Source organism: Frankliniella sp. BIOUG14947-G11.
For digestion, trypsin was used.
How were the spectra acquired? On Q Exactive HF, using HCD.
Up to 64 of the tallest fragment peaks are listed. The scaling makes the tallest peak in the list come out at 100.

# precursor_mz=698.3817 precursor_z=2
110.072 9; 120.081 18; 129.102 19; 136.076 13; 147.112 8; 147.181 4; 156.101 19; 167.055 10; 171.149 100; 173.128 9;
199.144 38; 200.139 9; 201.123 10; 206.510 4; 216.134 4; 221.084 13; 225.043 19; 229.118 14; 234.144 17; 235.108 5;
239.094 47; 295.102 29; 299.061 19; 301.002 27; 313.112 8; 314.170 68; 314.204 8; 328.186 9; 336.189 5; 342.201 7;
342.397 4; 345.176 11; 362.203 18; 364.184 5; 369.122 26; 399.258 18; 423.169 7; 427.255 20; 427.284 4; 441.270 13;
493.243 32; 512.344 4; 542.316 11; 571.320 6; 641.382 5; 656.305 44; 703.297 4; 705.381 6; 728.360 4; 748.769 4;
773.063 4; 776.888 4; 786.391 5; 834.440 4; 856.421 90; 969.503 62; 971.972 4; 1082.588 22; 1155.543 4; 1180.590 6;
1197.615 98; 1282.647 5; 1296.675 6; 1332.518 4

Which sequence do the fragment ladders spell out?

For precursor m/z 698.3817 and charge 2+: neutral mass 1394.749 Da.

y series read C-terminus first; origin at water plus a proton (19.018):
y1 147.112: +128.094 = K
y2 234.144: +87.032 = S
y3 362.203: +128.059 = Q
y4 493.243: +131.040 = M
y5 656.305: +163.062 = Y
y(n) 856.421: +200.116 = maybe L/I + S, or T + V; order not shown
y(n) 969.503: +113.082 = L/I
y(n) 1082.588: +113.085 = L/I
y(n) 1197.615: +115.027 = D
y(n) 1296.675: +99.060 = V
From the end of the y ladder to the whole peptide (MH+): 99.08 = V

In the b series, reading runs from the N-terminus and begins at a proton (1.007):
b2 199.144: +198.137 = a gap consistent with V + V
b3 314.170: +115.026 = D
b4 427.255: +113.085 = L/I

Partial sequence: VVDLL[200.116]YMQSK. Leu and Ile weigh the same, so both are written L.

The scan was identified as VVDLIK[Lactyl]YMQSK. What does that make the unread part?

Gap 200.116 -> K[Lactyl] (200.116)
The whole peptide comes to 1394.748 Da, against 1394.749 measured.

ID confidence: good, 90%
Matched peaks:
a2	171.15
y9	1197.62
y6	856.42
b3	314.17
y7	969.50
y5	656.31
b2	199.14
y4	493.24
y8	1082.59
b4	427.26
y1-H2O	129.10
y3	362.20
a4	399.26
y2	234.14
int DL	229.12
int VDLI	441.27
imm. Y	136.08
int DLIK[Lactyl]	542.32
y3-NH3	345.18
int DL-CO	201.12
int VDL	328.19
y1	147.11
int IK[Lactyl]	314.20
int DLI	342.20
int YMQ	423.17
y9-NH3	1180.59
y10	1296.68
int K[Lactyl]Y-CO	336.19
int K[Lactyl]Y	364.18
y2-H2O	216.13